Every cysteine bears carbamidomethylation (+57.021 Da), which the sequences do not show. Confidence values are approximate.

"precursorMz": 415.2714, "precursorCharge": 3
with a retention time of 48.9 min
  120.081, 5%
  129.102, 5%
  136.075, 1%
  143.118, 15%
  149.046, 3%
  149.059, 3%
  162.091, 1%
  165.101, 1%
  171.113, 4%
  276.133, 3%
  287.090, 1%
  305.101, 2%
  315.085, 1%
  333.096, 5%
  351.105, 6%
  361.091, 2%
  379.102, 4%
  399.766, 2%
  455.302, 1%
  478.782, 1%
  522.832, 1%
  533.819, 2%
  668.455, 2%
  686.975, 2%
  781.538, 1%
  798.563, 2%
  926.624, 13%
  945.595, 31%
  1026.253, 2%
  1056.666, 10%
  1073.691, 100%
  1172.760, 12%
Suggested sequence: AVFQIILRRK, probability 0.90
Modifications: none | Elemental formula: C58H102N18O12 | Theoretical neutral mass: 1242.7925 Da | Precursor error: -0.1 ppm | Intensity explained: 71% | Cleavages seen: 4 of 9 | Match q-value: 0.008 | Residues the ladder does not order: I5-K10
Identified fragments:
798.563,y6
926.624,y7
1073.691,y8
1172.760,y9
171.113,b2
129.102,y1-H2O
668.455,y5-NH3
781.538,y6-NH3
455.302,y7-NH3²⁺
1056.666,y8-NH3
143.118,a2
276.133,int FQ
120.081,Imm-F

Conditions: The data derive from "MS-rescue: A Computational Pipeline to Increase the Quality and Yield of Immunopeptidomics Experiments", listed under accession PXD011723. Organism: Homo sapiens. Digestion protocol: none (no protease). Measurements were performed with Orbitrap Fusion Lumos as the instrument.